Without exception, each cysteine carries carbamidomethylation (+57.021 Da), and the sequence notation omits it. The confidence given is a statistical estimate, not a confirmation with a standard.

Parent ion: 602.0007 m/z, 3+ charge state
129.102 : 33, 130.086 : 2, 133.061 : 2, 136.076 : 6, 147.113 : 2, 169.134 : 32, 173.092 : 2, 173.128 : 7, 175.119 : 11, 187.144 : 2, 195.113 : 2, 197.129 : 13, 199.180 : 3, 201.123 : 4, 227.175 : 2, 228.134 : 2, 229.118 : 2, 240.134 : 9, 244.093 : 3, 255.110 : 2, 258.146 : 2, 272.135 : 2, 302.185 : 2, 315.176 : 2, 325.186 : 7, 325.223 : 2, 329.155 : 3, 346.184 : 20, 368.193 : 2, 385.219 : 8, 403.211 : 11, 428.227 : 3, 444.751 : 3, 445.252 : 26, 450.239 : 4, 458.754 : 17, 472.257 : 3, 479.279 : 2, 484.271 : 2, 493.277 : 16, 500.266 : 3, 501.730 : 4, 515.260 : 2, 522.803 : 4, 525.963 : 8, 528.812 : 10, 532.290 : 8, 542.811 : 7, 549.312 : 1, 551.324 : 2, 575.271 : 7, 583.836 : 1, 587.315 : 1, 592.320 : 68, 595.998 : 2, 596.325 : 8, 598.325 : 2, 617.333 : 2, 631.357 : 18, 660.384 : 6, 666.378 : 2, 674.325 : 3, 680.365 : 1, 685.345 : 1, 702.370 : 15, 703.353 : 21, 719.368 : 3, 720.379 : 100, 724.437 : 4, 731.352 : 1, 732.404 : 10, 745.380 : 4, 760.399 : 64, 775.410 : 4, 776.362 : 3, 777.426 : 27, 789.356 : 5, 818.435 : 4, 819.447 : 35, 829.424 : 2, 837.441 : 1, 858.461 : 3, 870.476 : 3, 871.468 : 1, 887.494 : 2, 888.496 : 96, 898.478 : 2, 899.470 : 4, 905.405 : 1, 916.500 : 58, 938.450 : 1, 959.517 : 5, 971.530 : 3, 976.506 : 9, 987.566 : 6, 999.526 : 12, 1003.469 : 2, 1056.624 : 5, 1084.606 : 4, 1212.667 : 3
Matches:
1. IDRFVEKPVQFVGNR (0.99)
Formula: C82H130N24O22; Error: +0.6 ppm; Share of listed intensity explained: 75%; Taxon: Sordaria macrospora
Peak identities: y1 at 175.119; y3 at 346.184; y4 at 445.252; y5 at 592.320; y6 at 720.379; y7 at 819.447; y8 at 916.500; y8++ at 458.754; y9++ at 522.803; y13+++ at 525.963; b2 at 229.118; b3 at 385.219; b4 at 532.290; b5 at 631.357; b6 at 760.399; b7 at 888.496; b7++ at 444.751; b8++ at 493.277; b9 at 1084.606; b9++ at 542.811; b10 at 1212.667; y2-NH3 at 272.135; y3-NH3 at 329.155; y4-NH3 at 428.227; y6-NH3 at 703.353; y8-NH3 at 899.470; y8-NH3++ at 450.239; y14-NH3++ at 837.441; b3-NH3 at 368.193; b4-NH3 at 515.260; b7-H2O at 870.476; b7-NH3 at 871.468; b8-H2O++ at 484.271; b10-NH3++ at 598.325; a2 at 201.123; a6 at 732.404; a9 at 1056.624; parent-H2O+++ at 595.998; parent-NH3+++ at 596.325; int. PV-CO at 169.134; int. PV at 197.129; int. VQ at 228.134; int. EK-H2O at 240.134; int. EK at 258.146; int. PVQ at 325.186; int. KPV at 325.223; int. PVQF at 472.257
Probable co-eluting peptide: KVLATGPGYQDVGDPMR, 3+, precursor 601.97. Ions: y3 at 403.211; y6 at 674.325; b8 at 724.437; y7 at 789.356; b9 at 887.494

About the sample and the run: The sample was sourced from Sordaria macrospora. Sample conditions: strain: R19027 (wild type); genotype: wild type; genome: PRJNA391581; material: mycelium; time: 7 days; medium: BMM liquid medium; method: trypsin digestion, pH 8. Protein digestion was performed with trypsin.